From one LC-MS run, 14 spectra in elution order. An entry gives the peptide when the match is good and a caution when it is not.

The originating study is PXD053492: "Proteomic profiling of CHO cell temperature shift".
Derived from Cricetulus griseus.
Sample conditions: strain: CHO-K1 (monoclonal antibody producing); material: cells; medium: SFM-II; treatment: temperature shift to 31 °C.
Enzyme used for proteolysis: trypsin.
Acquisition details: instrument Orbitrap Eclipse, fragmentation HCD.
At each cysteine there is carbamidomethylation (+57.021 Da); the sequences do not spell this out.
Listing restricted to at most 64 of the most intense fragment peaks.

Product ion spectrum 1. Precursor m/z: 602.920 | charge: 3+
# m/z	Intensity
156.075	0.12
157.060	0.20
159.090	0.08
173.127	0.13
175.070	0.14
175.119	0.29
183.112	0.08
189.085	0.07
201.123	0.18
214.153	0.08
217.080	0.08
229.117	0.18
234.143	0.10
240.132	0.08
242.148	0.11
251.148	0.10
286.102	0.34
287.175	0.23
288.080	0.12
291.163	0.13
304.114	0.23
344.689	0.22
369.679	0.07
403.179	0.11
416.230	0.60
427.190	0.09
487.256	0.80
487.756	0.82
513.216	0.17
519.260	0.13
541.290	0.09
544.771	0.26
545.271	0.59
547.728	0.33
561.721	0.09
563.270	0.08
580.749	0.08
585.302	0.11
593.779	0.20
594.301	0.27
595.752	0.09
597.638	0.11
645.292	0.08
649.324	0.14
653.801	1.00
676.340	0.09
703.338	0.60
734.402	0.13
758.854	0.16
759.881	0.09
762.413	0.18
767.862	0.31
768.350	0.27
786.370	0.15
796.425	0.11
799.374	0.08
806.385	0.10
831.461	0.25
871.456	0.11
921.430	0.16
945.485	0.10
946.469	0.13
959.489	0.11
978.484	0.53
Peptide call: SSEVVLS[Phospho]GDDEDYRR (secure)
Share of listed intensity explained: 30%
Annotation: {"157.060": "b2-H2O", "175.070": "b2", "175.119": "y1", "286.102": "b3-H2O", "288.080": "internal-GDD", "304.114": "b3", "369.679": "y5^2", "403.179": "b4", "427.190": "y6^2", "513.216": "y8^2", "547.728": "y9-H3PO4^2", "653.801": "y11-H3PO4^2", "703.338": "y12-H3PO4^2", "767.862": "y13-H3PO4^2"}

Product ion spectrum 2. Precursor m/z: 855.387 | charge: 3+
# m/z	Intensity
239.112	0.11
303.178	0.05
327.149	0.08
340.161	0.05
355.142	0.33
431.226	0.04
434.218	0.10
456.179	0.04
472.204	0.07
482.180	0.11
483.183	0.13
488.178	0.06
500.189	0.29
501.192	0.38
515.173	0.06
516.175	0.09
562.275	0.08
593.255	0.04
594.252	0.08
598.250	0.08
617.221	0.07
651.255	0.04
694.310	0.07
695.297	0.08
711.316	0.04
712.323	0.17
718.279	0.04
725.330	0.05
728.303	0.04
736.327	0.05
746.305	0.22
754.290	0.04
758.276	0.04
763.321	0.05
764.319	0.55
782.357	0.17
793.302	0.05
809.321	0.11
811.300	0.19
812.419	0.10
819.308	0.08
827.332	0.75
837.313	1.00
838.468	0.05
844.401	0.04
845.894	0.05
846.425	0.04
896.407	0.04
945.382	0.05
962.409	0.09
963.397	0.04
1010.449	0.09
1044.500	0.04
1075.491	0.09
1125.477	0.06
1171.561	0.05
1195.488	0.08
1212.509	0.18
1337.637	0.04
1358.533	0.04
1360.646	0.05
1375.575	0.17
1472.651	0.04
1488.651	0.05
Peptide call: TSSDLNSEQILYSDNNGYQMQR picked at isotope +1 (secure)
Share of listed intensity explained: 19%
Annotation: {"303.178": "y2", "434.218": "y3", "562.275": "y4", "598.250": "y10-NH3^2", "782.357": "y6", "896.407": "y7", "945.382": "b9-NH3", "962.409": "b9", "1010.449": "y8", "1075.491": "b10", "1125.477": "y9", "1195.488": "y10-NH3", "1212.509": "y10", "1358.533": "y11-NH3", "1375.575": "y11", "1488.651": "y12"}

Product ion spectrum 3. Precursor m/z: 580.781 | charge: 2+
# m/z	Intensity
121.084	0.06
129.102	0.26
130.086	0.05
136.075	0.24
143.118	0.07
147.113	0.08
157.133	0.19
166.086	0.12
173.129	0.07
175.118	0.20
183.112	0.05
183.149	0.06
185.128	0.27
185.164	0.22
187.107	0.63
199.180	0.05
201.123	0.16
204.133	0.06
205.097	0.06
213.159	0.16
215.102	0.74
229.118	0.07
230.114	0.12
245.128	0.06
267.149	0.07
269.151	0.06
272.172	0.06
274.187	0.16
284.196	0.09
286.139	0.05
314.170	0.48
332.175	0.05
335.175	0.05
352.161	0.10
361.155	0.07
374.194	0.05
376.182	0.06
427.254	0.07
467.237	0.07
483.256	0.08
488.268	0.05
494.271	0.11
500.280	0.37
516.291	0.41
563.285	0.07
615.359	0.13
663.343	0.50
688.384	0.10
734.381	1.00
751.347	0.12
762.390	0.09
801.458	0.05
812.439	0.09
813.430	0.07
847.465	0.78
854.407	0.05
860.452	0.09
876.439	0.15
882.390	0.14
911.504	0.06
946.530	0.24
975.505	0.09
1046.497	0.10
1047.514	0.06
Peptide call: LTHAAPCMLF (uncertain)
Annotation: {"166.086": "y1", "376.182": "b7^2", "494.271": "b5", "751.347": "b7", "882.390": "b8"}

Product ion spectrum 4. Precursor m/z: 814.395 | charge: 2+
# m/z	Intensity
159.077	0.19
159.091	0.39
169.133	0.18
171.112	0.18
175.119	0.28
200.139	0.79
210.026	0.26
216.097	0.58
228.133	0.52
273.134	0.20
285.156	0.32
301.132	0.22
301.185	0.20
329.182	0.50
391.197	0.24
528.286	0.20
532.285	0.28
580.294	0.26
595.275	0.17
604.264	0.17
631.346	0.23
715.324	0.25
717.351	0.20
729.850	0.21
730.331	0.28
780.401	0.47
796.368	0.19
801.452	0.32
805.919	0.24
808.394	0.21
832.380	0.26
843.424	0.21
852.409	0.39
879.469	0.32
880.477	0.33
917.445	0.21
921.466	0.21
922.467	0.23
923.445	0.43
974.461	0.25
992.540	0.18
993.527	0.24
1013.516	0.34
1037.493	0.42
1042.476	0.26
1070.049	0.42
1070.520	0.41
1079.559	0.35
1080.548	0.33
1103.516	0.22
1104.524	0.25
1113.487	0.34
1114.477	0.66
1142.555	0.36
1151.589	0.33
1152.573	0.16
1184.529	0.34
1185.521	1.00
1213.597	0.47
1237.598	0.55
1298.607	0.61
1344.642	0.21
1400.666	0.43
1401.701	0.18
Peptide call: NLYSLNAGSLTMSEK (probable)
Share of listed intensity explained: 19%
Taxon: Cricetulus griseus
Annotation: {"200.139": "a2", "228.133": "b2", "391.197": "b3", "595.275": "y5", "852.409": "y8", "923.445": "y9", "1037.493": "y10", "1237.598": "y12", "1400.666": "y13"}

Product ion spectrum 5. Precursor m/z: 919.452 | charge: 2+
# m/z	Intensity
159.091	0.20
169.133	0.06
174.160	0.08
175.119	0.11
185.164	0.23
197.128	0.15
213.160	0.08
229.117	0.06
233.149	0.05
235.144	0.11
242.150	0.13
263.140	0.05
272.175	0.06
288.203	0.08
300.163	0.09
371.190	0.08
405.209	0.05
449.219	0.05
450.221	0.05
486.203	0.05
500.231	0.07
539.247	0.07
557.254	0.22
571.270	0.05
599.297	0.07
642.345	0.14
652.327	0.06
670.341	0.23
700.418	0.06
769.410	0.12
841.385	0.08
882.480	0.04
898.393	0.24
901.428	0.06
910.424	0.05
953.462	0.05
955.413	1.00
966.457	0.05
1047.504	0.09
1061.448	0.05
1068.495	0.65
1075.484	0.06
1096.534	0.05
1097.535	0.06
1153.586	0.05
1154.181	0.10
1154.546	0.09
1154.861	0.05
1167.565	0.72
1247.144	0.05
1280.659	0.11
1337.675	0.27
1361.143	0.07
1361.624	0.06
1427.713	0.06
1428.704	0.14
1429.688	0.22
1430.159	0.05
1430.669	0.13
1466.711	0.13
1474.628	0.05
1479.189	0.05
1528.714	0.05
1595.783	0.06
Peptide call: no reliable match

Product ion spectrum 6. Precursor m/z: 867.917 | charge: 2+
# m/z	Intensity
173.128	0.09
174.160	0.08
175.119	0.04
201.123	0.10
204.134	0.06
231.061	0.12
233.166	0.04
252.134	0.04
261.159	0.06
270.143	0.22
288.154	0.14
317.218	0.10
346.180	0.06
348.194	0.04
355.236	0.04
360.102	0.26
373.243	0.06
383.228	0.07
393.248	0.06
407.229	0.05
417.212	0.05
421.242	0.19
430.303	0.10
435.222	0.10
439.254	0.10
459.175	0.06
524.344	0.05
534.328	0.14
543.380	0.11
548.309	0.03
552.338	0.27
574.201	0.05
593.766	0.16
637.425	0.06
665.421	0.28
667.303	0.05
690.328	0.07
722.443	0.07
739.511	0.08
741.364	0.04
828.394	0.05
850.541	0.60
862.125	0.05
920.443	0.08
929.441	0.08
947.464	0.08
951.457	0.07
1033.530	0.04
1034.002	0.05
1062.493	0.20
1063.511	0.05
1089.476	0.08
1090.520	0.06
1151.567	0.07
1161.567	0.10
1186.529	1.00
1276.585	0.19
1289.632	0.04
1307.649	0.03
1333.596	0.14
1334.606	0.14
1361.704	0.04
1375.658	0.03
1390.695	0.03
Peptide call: ISSLFPCTSGAFSGFR picked at isotope +1 (secure)
Share of listed intensity explained: 36%
Taxon: Cricetulus griseus
Annotation: {"173.128": "a2", "175.119": "y1", "201.123": "b2", "270.143": "b3-H2O", "288.154": "b3", "383.228": "b4-H2O", "435.222": "internal-SSLF", "548.309": "b5", "593.766": "y11^2", "667.303": "y12^2", "741.364": "y7", "828.394": "y8", "929.441": "y9", "1089.476": "y10", "1186.529": "y11", "1333.596": "y12", "1334.606": "y12 iso1"}

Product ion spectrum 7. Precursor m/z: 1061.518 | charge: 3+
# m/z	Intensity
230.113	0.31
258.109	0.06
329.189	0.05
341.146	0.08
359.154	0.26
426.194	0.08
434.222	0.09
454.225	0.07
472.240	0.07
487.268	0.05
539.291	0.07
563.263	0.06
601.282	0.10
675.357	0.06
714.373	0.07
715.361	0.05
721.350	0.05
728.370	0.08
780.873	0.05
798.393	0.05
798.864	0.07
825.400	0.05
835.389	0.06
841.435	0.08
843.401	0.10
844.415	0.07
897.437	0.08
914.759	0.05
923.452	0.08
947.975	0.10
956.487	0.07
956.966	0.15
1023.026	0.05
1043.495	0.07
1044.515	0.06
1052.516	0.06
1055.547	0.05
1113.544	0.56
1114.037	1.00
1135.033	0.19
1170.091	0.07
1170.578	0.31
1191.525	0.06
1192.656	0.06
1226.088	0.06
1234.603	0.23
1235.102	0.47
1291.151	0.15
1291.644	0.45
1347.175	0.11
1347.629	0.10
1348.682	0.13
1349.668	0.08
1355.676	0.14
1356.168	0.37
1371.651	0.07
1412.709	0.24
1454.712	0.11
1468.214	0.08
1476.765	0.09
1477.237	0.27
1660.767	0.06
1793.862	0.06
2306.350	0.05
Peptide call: TQELEIELPSEPRPN[Deamidated]EECLQILESAEK (outside chance) or TQELEIELPSEPRPNEECLQ[Deamidated]ILESAEK (outside chance) or TQELEIELPSEPRPNEECLQILESAEK picked at isotope +1 (outside chance)
Annotation under the best match: {"230.113": "b2", "258.109": "internal-QE", "341.146": "b3-H2O", "359.154": "b3", "434.222": "y4", "454.225": "b4-H2O", "472.240": "b4", "563.263": "y5", "601.282": "b5", "714.373": "b6", "825.400": "b7-H2O", "843.401": "b7", "923.452": "b16-H2O^2", "956.487": "b8", "1114.037": "y19^2", "1170.578": "y20^2", "1226.088": "y21-H2O^2", "1235.102": "y21^2", "1291.644": "y22^2", "1347.175": "y23-H2O^2", "1347.629": "y23-NH3^2", "1348.682": "b12-H2O", "1349.668": "b12-NH3", "1356.168": "y23^2", "1412.709": "y24^2", "1468.214": "y25-H2O^2", "1477.237": "y25^2", "1660.767": "y14"}

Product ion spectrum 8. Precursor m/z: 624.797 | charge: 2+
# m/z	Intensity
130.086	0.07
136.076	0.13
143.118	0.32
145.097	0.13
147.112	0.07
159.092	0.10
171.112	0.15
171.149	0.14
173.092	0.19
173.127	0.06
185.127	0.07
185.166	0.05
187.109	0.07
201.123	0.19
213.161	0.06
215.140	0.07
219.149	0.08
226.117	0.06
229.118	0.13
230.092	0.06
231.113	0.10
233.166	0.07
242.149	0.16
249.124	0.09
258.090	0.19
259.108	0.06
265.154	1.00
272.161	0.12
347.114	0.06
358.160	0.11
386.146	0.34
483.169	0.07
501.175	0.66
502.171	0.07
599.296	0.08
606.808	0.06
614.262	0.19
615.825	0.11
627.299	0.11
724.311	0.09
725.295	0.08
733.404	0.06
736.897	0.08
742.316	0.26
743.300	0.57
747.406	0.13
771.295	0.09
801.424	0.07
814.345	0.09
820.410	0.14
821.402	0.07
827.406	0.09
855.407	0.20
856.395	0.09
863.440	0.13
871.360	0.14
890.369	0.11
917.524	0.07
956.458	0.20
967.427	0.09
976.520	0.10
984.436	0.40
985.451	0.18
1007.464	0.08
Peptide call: AGLPCQDLEFV (secure)
Share of listed intensity explained: 48%
Annotation: {"242.149": "b3", "265.154": "y2", "358.160": "internal-DLE", "386.146": "internal-PCQ", "501.175": "internal-PCQD", "599.296": "a6", "614.262": "internal-PCQDL", "627.299": "b6", "724.311": "b7-H2O", "725.295": "b7-NH3", "742.316": "b7", "743.300": "internal-PCQDLE", "827.406": "a8", "855.407": "b8", "967.427": "b9-NH3", "984.436": "b9", "1007.464": "y8"}

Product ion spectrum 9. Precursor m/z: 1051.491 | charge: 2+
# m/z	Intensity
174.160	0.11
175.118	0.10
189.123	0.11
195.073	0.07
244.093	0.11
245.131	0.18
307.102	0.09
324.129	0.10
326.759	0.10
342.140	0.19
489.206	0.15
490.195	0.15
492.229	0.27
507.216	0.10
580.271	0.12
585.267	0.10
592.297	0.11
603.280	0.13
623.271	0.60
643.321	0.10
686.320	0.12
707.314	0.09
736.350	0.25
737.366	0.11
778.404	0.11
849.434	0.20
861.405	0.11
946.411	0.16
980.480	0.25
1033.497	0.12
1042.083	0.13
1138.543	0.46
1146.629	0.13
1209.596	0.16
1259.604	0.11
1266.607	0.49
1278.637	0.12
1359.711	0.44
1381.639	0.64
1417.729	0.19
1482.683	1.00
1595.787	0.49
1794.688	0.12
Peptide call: ANSSFLTDGASAMLIMSEEK (secure)
Share of listed intensity explained: 68%
Annotation: {"244.093": "internal-DGA", "245.131": "internal-ML", "342.140": "b4-H2O", "489.206": "b5-H2O", "490.195": "b5-NH3", "492.229": "y4", "507.216": "b5", "603.280": "b6-NH3", "623.271": "y5", "736.350": "y6", "849.434": "y7", "946.411": "b10-H2O", "980.480": "y8", "1033.497": "y9-H2O", "1138.543": "y10", "1209.596": "y11", "1266.607": "y12", "1381.639": "y13", "1482.683": "y14", "1595.787": "y15"}

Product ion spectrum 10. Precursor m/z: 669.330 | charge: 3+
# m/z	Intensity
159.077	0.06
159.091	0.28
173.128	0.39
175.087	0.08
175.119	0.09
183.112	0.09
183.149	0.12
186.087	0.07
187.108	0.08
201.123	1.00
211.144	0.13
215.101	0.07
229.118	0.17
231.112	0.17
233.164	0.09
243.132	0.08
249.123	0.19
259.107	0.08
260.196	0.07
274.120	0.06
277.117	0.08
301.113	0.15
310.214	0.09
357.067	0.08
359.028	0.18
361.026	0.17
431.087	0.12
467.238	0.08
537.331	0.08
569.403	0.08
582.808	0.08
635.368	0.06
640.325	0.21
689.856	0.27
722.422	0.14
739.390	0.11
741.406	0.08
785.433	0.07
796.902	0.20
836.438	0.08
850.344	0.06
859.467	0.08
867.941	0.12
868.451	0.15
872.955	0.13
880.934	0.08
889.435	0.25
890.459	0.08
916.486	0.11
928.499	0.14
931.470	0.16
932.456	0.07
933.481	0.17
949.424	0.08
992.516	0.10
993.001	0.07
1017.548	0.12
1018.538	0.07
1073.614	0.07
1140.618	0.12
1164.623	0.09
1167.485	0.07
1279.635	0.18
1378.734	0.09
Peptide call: DLGQDVVDFTGHSLALYR (secure)
Share of listed intensity explained: 41%
Annotation: {"175.119": "y1", "201.123": "a2", "229.118": "b2", "301.113": "internal-GQD", "582.808": "y10^2", "640.325": "y11^2", "689.856": "y12^2", "722.422": "y6", "739.390": "y13^2", "796.902": "y14^2", "859.467": "y7", "880.934": "y16-NH3^2", "889.435": "y16^2", "916.486": "y8", "1017.548": "y9", "1164.623": "y10", "1279.635": "y11", "1378.734": "y12"}

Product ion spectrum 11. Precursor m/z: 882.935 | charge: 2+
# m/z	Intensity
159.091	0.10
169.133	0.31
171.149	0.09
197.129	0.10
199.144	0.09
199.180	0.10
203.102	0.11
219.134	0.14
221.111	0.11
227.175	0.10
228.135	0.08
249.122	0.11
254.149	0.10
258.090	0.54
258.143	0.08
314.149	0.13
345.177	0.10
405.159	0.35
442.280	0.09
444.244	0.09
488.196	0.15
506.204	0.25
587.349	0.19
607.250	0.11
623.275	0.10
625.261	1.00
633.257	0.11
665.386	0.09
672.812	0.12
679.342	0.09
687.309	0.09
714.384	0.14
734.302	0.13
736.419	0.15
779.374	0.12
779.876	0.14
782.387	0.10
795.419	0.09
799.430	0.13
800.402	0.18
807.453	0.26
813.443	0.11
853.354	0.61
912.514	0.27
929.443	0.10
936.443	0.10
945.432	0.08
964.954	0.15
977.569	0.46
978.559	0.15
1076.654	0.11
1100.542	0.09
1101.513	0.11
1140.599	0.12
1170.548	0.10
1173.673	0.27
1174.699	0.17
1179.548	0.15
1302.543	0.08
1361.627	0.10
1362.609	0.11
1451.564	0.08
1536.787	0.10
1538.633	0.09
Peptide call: VVSTGVQAGIPMPCFTT (probable)
Share of listed intensity explained: 36%
Annotation: {"171.149": "a2", "199.144": "b2", "203.102": "y2-H2O", "221.111": "y2", "258.143": "internal-TGV", "345.177": "internal-VSTG", "405.159": "internal-PCF", "444.244": "b5", "506.204": "internal-PCFT", "607.250": "y5-H2O", "625.261": "y5", "734.302": "internal-PMPCFT", "799.430": "b9", "853.354": "y7", "912.514": "b10", "1140.599": "b12", "1361.627": "y13-NH3"}

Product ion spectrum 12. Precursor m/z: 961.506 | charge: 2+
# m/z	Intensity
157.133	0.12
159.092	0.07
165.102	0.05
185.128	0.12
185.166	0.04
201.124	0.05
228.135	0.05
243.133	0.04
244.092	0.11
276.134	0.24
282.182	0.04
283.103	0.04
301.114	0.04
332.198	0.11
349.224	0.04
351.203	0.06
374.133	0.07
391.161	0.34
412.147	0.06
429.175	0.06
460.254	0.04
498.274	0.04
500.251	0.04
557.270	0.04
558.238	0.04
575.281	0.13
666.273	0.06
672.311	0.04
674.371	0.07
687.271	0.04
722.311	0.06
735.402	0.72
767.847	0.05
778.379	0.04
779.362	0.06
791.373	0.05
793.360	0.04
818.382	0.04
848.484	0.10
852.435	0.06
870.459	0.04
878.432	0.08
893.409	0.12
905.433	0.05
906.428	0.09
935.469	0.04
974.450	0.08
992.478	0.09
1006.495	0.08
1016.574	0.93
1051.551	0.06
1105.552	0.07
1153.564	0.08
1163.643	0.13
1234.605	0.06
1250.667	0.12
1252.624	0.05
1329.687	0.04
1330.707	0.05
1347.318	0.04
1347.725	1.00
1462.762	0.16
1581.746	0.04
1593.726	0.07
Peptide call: ALFQDPSFPALPSSLGFK (secure)
Share of listed intensity explained: 68%
Annotation: {"157.133": "a2", "185.128": "b2", "201.124": "internal-SL", "244.092": "internal-QD", "276.134": "internal-FQ", "282.182": "internal-PAL", "332.198": "b3", "351.203": "y3", "391.161": "internal-FQD", "460.254": "b4", "500.251": "internal-PSFPA", "557.270": "b5-H2O", "575.281": "b5", "674.371": "y13^2", "735.402": "y7", "848.484": "y8", "906.428": "b8", "1016.574": "y10", "1163.643": "y11", "1250.667": "y12", "1330.707": "y13-NH3", "1347.725": "y13", "1462.762": "y14"}

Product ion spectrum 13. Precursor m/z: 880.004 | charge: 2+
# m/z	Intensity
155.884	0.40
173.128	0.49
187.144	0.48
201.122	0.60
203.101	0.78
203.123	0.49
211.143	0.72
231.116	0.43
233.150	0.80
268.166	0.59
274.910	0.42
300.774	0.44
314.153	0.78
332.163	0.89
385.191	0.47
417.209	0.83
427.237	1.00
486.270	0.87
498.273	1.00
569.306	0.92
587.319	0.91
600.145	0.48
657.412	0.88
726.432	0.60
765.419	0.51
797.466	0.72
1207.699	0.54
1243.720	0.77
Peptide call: VMTIAPGLFATPLLTTL (probable)
Share of listed intensity explained: 65%
Annotation: {"203.101": "internal-TT", "203.123": "a2", "211.143": "internal-PL", "231.116": "b2", "233.150": "y2", "268.166": "internal-PGL", "314.153": "b3-H2O", "332.163": "b3", "417.209": "internal-FATP", "427.237": "b4-H2O", "486.270": "internal-PGLFA", "498.273": "b5-H2O", "587.319": "internal-PGLFAT", "657.412": "y6", "765.419": "b8-H2O", "1243.720": "y12"}

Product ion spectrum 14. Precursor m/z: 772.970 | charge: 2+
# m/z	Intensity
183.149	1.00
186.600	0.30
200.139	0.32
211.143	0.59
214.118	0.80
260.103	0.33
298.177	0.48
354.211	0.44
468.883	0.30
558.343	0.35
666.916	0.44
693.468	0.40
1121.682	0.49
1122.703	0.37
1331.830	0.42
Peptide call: VNPLSLVEIILHVV (probable)
Share of listed intensity explained: 43%
Annotation: {"214.118": "b2", "298.177": "internal-PLS", "354.211": "y3", "693.468": "y6", "1121.682": "y10", "1331.830": "y12"}